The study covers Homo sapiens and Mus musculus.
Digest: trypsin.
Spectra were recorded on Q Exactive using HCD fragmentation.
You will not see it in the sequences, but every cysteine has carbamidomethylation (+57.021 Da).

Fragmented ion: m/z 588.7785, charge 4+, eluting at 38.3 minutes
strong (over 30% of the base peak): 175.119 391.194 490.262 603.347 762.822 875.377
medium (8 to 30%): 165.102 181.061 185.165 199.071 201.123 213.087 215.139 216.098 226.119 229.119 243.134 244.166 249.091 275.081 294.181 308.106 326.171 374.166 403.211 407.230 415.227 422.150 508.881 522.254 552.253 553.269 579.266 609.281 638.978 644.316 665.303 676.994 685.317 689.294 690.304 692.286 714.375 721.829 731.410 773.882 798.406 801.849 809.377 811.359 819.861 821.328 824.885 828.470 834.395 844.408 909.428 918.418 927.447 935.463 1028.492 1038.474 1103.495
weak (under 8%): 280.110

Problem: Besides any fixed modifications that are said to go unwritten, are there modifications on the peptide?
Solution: None.

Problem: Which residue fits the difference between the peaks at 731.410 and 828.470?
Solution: The difference is 97.060, which corresponds to proline (P), residue mass 97.053.

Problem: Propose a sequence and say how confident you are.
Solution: FCNPGKEYRPCDPQLVSER
Confidence: 99%
Runners-up: none close

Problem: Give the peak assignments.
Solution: 175.119 -> y1, 391.194 -> y3, 490.262 -> y4, 603.347 -> y5, 731.410 -> y6, 828.470 -> y7, 1103.495 -> y9, 552.253 -> y9 2+, 824.885 -> y13 2+, 644.316 -> y16 3+, 308.106 -> b2, 422.150 -> b3, 762.822 -> b12 2+, 508.881 -> b12 3+, 811.359 -> b13 2+, 875.377 -> b14 2+, 374.166 -> y3-NH3, 714.375 -> y6-NH3, 280.110 -> a2, 213.087 -> internal-DP, 226.119 -> internal-PQ, 275.081 -> internal-CN